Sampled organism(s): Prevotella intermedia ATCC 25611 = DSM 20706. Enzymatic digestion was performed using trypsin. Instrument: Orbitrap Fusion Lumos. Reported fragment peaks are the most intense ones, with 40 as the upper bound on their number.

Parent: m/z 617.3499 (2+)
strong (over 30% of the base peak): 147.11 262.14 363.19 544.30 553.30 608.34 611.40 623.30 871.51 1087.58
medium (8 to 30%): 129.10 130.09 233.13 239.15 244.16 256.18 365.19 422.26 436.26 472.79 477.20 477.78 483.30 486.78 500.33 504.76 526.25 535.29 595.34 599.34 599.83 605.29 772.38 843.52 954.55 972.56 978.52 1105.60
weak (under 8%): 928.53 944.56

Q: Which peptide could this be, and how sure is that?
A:
- VRLNKPYTDK [firm]

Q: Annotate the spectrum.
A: 147.11 y1 | 262.14 y2 | 363.19 y3 | 526.25 y4 | 623.30 y5 | 978.52 y8 | 256.18 b2 | 483.30 b4 | 611.40 b5 | 871.51 b7 | 436.26 b7 2+ | 972.56 b8 | 486.78 b8 2+ | 1087.58 b9 | 544.30 b9 2+ | 129.10 y1-H2O | 130.09 y1-NH3 | 605.29 y5-H2O | 239.15 b2-NH3 | 954.55 b8-H2O | 477.78 b8-H2O 2+ | 535.29 b9-H2O 2+ | 843.52 a7 | 944.56 a8 | 608.34 p-H2O 2+ | 477.20 int(PYTD)